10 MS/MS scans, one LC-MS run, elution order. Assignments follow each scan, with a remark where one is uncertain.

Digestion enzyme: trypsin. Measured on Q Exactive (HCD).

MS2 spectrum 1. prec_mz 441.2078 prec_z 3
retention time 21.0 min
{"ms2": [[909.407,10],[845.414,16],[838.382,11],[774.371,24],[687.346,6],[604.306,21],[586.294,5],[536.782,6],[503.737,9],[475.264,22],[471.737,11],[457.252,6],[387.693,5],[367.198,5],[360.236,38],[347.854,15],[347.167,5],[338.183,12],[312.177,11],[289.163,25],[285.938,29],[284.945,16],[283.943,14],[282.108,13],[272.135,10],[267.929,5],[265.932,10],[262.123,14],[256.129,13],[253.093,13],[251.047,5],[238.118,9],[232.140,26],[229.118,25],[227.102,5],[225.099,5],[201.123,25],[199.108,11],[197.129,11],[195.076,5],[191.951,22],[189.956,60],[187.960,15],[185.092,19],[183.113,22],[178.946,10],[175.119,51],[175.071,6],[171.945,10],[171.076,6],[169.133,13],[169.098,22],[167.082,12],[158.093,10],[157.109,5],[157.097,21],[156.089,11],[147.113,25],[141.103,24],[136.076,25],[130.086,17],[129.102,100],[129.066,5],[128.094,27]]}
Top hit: EVEM(+15.99)DAVGKDGR - 0.45
Precursor neutral mass: 1320.602 Da
Peak annotations: {"157.109": "y1-H2O", "158.093": "y1-NH3", "175.119": "y1", "201.123": "a2", "229.118": "b2", "232.140": "y2", "347.167": "y3", "457.252": "y4-H2O", "475.264": "y4"}

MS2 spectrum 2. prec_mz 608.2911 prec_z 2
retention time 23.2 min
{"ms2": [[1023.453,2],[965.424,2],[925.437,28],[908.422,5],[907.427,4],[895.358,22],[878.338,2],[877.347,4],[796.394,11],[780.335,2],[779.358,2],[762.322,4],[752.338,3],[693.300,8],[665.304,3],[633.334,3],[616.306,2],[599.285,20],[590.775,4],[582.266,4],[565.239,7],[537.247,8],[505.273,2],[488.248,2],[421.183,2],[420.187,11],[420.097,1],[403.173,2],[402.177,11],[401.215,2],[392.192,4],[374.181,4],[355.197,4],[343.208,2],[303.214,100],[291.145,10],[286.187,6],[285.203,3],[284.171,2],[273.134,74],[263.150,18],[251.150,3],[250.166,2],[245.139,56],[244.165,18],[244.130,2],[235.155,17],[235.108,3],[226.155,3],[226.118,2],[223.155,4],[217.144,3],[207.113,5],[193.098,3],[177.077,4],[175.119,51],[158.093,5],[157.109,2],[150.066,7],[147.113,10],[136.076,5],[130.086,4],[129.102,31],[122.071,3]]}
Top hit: RKEDSYFDR - 0.40
Precursor neutral mass: 1214.568 Da
Peak annotations: {"136.076": "immonium Y", "157.109": "y1-H2O", "158.093": "y1-NH3", "175.119": "y1", "285.203": "b2", "420.187": "y3-NH3", "582.266": "y4-H2O", "599.285": "precursor-H2O 2+", "616.306": "b5", "779.358": "b6", "908.422": "b7-H2O", "1023.453": "b8-H2O"}

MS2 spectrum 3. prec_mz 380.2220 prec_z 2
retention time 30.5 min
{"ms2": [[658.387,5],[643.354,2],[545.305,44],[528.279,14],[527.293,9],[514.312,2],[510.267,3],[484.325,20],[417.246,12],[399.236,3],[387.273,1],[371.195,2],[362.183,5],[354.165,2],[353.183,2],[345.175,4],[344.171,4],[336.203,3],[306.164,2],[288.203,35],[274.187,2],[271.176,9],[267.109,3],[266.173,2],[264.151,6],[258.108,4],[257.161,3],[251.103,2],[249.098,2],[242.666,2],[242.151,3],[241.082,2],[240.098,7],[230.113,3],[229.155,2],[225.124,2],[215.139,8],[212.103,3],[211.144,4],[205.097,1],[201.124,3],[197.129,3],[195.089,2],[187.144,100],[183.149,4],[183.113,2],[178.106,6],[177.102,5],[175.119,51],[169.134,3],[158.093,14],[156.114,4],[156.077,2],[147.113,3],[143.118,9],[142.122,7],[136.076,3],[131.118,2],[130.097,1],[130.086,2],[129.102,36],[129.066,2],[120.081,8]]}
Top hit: TLPSSVR - 0.40
Precursor neutral mass: 758.429 Da
Peak annotations: {"158.093": "y1-NH3", "175.119": "y1", "183.149": "internal-LP-CO", "187.144": "a2", "197.129": "b2-H2O", "211.144": "internal-LP", "215.139": "b2", "257.161": "y2-NH3", "264.151": "y5-H2O 2+", "274.187": "y2", "371.195": "internal-PSSV", "527.293": "y5-H2O", "528.279": "y5-NH3", "545.305": "y5", "658.387": "y6"}

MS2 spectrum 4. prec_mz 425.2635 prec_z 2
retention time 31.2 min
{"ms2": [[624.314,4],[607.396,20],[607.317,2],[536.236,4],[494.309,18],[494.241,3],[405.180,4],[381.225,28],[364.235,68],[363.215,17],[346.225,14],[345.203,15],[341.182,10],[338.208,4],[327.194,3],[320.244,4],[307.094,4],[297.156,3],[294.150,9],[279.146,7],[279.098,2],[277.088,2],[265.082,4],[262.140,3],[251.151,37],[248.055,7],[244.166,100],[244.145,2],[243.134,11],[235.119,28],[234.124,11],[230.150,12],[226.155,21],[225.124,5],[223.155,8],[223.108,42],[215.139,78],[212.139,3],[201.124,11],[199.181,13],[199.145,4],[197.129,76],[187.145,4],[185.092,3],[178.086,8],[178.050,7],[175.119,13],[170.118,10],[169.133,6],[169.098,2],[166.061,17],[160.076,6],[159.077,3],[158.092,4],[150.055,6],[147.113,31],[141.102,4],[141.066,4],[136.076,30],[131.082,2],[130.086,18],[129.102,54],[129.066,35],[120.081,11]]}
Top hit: EIIIHPK - 0.90
Share of listed intensity explained: 47%
Precursor neutral mass: 848.512 Da
Peak annotations: {"129.102": "y1-H2O", "130.086": "y1-NH3", "147.113": "y1", "215.139": "a2", "225.124": "b2-H2O", "226.155": "y2-H2O", "243.134": "b2", "244.166": "y2", "338.208": "b3-H2O", "363.215": "y3-H2O", "364.235": "internal-IIH", "381.225": "y3", "494.309": "y4", "607.396": "y5"}

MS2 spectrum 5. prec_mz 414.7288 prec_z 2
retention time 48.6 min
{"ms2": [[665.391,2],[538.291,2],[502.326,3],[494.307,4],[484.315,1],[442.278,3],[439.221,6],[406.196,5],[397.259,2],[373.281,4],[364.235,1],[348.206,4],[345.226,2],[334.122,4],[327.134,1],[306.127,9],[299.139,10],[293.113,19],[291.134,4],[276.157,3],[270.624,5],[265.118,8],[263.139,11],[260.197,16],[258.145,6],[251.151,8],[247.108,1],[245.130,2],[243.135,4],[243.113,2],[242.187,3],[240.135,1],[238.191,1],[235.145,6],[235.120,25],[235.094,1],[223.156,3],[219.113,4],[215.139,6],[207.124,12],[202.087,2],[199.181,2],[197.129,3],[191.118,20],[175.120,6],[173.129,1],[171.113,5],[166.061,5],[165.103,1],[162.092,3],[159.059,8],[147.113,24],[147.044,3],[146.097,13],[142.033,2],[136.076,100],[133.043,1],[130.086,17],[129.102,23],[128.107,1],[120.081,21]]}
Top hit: (-17.03)-QNTELLK - 0.60
Precursor neutral mass: 827.443 Da
Peak annotations: {"129.102": "y1-H2O", "130.086": "y1-NH3", "147.113": "y1", "242.187": "y2-H2O", "260.197": "y2", "327.134": "b3", "373.281": "y3", "484.315": "y4-H2O", "502.326": "y4"}

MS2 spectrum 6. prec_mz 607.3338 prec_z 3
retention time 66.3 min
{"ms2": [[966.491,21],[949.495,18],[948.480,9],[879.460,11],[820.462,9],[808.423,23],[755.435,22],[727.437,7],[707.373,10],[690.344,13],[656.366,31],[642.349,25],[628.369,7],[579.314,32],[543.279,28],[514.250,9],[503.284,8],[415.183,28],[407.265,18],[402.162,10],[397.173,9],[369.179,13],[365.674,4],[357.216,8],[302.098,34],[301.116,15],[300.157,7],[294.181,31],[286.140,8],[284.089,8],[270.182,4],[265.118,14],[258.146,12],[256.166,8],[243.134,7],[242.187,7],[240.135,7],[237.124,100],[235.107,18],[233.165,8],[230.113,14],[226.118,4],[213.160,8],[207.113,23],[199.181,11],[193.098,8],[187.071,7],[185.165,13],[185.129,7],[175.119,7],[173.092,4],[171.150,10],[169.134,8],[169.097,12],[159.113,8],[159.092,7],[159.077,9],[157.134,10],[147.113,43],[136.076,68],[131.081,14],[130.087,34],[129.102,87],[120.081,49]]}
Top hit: IKNGEIVVSATQGDLFK with an M+1 precursor - 0.90
Share of listed intensity explained: 40%
Precursor neutral mass: 1818.980 Da (M+1 peak)
Peak annotations: {"120.081": "immonium F", "129.102": "y1-H2O", "130.087": "y1-NH3", "147.113": "y1", "240.135": "internal-VSA-H2O", "242.187": "b2", "258.146": "internal-VSA", "286.140": "internal-GDL", "294.181": "y2", "300.157": "internal-GEI", "301.116": "internal-NGE", "357.216": "internal-VVSA", "402.162": "internal-TQGD", "407.265": "y3", "579.314": "y5", "690.344": "y6-NH3", "707.373": "y6", "808.423": "y7", "879.460": "y8", "948.480": "y9-H2O", "966.491": "y9"}

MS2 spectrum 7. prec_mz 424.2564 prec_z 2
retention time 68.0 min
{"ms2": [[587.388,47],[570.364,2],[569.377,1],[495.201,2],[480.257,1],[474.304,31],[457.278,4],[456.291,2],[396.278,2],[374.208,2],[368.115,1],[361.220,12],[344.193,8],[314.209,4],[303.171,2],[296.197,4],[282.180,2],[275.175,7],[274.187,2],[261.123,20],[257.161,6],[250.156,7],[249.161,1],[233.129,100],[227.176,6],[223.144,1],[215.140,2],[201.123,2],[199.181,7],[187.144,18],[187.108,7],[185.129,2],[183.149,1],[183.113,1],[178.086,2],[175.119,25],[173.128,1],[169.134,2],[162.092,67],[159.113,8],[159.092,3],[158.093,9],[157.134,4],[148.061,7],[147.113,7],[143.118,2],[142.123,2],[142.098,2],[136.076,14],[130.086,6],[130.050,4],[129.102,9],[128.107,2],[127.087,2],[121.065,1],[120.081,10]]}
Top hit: LM(+15.99)LLVSR - 0.50; or LM(+15.99)LLSVR - 0.05
Precursor neutral mass: 846.498 Da
Peak annotations (best match): {"158.093": "y1-NH3", "159.113": "internal-VS-CO", "175.119": "y1", "187.108": "internal-VS", "199.181": "internal-LL-CO", "227.176": "internal-LL", "344.193": "y3-NH3", "361.220": "y3", "374.208": "b3", "456.291": "y4-H2O", "457.278": "y4-NH3", "474.304": "y4", "569.377": "y5-H2O", "570.364": "y5-NH3", "587.388": "y5"}

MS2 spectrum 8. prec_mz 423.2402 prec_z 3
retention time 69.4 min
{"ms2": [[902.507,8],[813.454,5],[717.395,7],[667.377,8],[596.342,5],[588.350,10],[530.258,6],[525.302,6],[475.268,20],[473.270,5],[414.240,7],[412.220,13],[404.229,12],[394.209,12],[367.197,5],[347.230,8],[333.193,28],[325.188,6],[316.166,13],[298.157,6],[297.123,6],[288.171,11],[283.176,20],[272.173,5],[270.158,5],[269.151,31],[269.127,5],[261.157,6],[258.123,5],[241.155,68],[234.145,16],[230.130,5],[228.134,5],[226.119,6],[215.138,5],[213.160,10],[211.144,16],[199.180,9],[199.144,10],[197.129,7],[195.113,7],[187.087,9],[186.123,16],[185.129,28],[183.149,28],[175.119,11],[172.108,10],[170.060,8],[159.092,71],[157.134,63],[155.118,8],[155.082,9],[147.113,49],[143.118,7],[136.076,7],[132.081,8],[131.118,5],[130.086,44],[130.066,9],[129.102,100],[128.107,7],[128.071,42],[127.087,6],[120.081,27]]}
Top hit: no reliable match
Precursor neutral mass: 1266.699 Da

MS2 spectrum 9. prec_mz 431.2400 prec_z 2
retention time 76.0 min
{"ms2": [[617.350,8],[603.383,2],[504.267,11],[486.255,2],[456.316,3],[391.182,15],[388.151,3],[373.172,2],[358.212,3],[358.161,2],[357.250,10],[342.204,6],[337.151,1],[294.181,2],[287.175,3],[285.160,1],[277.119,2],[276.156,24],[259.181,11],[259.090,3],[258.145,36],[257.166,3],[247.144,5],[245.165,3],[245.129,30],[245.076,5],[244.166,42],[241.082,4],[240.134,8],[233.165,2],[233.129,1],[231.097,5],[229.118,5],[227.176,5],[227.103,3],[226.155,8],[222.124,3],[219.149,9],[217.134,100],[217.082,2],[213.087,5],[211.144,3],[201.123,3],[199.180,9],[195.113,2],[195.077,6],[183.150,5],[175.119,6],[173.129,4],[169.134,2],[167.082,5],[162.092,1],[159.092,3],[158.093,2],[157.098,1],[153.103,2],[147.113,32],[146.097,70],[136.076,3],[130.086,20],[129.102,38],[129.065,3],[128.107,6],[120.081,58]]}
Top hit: EFEVLPK - 0.45
Precursor neutral mass: 860.465 Da
Peak annotations: {"120.081": "immonium F", "129.102": "y1-H2O", "130.086": "y1-NH3", "147.113": "y1", "226.155": "y2-H2O", "244.166": "y2", "277.119": "b2", "342.204": "internal-EVL", "357.250": "y3", "388.151": "b3-H2O", "456.316": "y4"}

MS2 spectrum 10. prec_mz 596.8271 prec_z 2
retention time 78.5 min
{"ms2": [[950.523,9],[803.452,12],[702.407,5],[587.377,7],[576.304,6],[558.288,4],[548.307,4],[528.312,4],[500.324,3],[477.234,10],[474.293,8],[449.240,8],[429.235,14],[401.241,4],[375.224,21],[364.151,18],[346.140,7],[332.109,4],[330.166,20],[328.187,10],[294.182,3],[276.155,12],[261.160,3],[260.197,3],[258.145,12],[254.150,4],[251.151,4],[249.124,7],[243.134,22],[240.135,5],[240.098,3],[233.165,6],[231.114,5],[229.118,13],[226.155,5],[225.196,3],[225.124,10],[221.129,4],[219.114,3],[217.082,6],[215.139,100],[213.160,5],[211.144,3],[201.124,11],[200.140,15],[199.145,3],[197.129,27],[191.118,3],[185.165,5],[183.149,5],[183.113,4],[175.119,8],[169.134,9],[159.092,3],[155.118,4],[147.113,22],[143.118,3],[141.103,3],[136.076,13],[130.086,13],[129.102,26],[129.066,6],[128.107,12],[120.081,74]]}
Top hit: LFESERQRK - 0.75
Precursor neutral mass: 1191.640 Da
Peak annotations: {"120.081": "immonium F", "129.102": "y1-H2O", "130.086": "y1-NH3", "147.113": "y1", "233.165": "a2", "261.160": "b2", "346.140": "internal-FES-H2O", "364.151": "internal-FES", "449.240": "a4", "477.234": "b4", "587.377": "y4", "803.452": "y6"}